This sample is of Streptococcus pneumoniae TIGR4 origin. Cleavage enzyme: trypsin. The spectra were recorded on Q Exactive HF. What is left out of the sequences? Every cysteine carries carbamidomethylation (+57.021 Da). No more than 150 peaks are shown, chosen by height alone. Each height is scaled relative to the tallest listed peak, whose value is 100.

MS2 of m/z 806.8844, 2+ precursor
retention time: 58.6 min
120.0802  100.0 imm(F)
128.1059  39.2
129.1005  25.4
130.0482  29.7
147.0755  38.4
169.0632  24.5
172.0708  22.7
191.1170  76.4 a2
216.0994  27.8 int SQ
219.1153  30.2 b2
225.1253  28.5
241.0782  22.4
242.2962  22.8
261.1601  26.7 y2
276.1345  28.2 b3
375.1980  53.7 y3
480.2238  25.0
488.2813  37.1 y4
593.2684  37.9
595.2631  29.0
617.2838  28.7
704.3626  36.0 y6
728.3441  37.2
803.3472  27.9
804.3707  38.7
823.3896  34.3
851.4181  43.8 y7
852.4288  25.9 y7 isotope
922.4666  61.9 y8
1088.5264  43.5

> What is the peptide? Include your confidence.
AFGESQAAFSELNNK
Estimated confidence: 0.99